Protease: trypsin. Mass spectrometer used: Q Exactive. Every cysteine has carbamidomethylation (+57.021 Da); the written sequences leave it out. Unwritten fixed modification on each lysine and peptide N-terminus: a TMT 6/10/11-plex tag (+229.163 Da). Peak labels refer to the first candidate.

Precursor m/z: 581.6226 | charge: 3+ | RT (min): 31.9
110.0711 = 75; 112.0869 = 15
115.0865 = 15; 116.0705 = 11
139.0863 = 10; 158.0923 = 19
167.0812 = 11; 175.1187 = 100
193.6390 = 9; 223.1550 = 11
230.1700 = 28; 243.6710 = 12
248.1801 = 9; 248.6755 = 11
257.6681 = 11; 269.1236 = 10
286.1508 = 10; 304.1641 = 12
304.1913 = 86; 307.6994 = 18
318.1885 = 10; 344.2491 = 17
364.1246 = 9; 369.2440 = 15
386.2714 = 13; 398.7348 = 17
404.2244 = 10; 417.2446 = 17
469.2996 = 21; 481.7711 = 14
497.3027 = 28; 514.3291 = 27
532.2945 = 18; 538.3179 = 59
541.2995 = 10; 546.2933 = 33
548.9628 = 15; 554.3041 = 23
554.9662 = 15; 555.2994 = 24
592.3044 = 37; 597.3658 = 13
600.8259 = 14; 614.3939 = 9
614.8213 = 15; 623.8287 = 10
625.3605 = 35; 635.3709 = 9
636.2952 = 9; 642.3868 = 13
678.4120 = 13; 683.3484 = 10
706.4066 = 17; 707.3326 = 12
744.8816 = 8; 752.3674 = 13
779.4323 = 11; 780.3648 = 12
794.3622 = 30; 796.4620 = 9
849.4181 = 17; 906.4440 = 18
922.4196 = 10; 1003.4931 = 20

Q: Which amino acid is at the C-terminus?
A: R = arginine.

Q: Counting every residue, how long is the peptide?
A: Number of residues: 12.

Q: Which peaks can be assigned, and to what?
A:
imm. H	110.0711
imm. R-17	112.0869
y1-17	158.0923
y1	175.1187
b1^2+	193.6390
whole tag	230.1700
b2^2+	257.6681
y2-18	286.1508
y2	304.1641
b1	386.2714
b5^2+	398.7348
y3	417.2446
b7-98^2+	481.7711
b2-17	497.3027
b2	514.3291
b8-98^2+	546.2933
prec-98^3+	548.9628
y4	554.3041
a3	614.3939
b9-98^2+	614.8213
b3-17	625.3605
b3	642.3868
y5	683.3484
y6-98	752.3674
b5-17	779.4323
b5	796.4620
y7-98	849.4181
y8-98	906.4440
y9-98	1003.4931

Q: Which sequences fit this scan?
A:
1. RQQPGPS[Phospho]EHIER - almost certain

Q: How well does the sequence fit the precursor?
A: The calculated m/z equals 581.6227; accordingly, the error equals -0.2 ppm.

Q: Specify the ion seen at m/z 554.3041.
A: Peak m/z 554.3041 -> y4: the last 4 residues (HIER), charge 1+.

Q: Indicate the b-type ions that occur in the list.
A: b1, b2, b3 and b5.

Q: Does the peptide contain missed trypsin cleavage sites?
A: Yes, 1; the enzyme did not cut after R1.